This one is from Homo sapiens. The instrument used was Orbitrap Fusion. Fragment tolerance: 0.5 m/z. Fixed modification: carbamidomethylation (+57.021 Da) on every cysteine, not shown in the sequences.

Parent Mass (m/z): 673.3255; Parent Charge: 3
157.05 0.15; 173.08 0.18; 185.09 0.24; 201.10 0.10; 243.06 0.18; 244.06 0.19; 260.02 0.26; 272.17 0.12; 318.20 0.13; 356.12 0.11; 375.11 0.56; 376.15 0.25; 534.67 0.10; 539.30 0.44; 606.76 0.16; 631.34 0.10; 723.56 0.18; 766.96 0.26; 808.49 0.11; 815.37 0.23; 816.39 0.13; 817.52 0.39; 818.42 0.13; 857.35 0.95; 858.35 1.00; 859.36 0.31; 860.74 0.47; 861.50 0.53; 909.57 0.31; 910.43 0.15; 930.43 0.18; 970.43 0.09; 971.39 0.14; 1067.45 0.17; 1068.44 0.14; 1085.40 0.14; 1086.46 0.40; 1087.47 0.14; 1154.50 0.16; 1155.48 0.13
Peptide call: LSPSTSGPHSHDYLPQER[+10.0083]
Confidence: 99%
Competing matches: none
Modified residues: a heavy SILAC label on R18 | Monoisotopic mass: 2016.9529 Da | Source protein: Helicase MOV-10 (MOV10, Q9HCE1) | Species: Homo sapiens | Neutral mass: 2016.955 Da
Fragment annotation: a2 at 173.08; y1 at 185.09; b2 at 201.10; y4 at 539.30; y16+++ at 606.76; y12++ at 723.56; y13++ at 766.96; y14-H2O++ at 808.49; y6 at 815.37; y6 isotope at 816.39; y14++ at 817.52; y15++ at 860.74; y16++ at 909.57; y7 at 930.43; y8 at 1067.45; y8 isotope at 1068.44; y9 at 1154.50; y9 isotope at 1155.48